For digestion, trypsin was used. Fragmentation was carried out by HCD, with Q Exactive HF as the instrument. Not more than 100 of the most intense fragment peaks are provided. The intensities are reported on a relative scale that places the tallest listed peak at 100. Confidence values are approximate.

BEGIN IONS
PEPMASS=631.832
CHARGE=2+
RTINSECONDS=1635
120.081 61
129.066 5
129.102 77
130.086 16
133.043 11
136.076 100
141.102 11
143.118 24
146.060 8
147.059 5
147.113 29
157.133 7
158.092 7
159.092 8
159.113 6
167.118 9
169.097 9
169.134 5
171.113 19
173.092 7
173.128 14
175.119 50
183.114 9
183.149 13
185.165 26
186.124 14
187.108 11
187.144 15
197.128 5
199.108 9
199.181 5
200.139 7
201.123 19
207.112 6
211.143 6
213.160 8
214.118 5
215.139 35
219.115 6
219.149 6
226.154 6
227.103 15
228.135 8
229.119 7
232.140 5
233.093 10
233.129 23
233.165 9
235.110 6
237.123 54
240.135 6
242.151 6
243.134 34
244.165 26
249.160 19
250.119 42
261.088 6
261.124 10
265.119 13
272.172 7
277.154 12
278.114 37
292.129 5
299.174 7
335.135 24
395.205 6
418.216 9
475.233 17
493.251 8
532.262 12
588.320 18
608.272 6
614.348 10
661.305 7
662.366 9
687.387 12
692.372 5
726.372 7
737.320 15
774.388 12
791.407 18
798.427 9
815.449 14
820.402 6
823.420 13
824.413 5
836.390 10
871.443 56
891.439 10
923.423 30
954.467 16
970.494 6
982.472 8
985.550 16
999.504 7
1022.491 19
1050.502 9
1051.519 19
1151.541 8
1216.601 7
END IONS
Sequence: NYGIQVIGC(pam)PK (strong, 90%)
Mods: propionamide on C9 | Formula: C56H91N15O16S | Calculated monoisotopic mass: 1261.6489 Da | Backbone bonds with an ion: 9 of 10
Assigned peaks: 129.102 y1-H2O+, 130.086 y1-NH3+, 136.076 immonium Y, 147.113 y1+, 226.154 y2-H2O+, 244.165 y2+, 250.119 a2+, 261.088 b2-NH3+, 278.114 b2+, 299.174 internal GIQ, 335.135 b3+, 418.216 y3+, 475.233 y4+, 588.320 y5+, 687.387 y6+, 815.449 y7+, 985.550 y9+